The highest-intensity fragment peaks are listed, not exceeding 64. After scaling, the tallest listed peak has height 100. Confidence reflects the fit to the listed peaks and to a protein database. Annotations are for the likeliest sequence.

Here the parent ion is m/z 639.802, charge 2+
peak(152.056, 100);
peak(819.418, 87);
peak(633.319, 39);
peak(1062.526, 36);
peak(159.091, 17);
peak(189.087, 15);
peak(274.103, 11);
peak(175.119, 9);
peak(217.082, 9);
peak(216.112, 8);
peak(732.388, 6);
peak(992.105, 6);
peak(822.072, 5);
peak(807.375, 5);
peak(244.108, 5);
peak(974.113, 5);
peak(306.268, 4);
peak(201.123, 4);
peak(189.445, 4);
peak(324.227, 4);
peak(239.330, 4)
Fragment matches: y1 +R 175.119, y5 633.319, y6 +V 732.388, y7 +S 819.418, y9 +GW 1062.526, b2 +SE 217.082, b3 +G 274.103, a2 189.087, int GW-CO 216.112, int GW 244.108, Imm-W 159.091
Candidate peptides:
1) SEGWSVSELER, 99%
PTMs: none | Calculated monoisotopic mass: 1277.5888 Da | Explained intensity: 63% | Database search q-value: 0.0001 | Protein match: Tat-binding homolog 7 (lex-1, P54816) | Residues: 1223-1233 | Precursor neutral mass: 1277.589 Da | Stretches of unproven order: S1-E2, S7-E10

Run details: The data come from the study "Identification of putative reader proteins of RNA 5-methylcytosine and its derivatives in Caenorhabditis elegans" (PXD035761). The sample was prepared from Caenorhabditis elegans. The sample: material: whole worm lysate, RNA bait pulldown; time: gravid adult; medium: NGM plates with E. coli HB101. The digestion used trypsin. MS instrument: Q Exactive. Note that fragments of known charge are reported as if singly charged.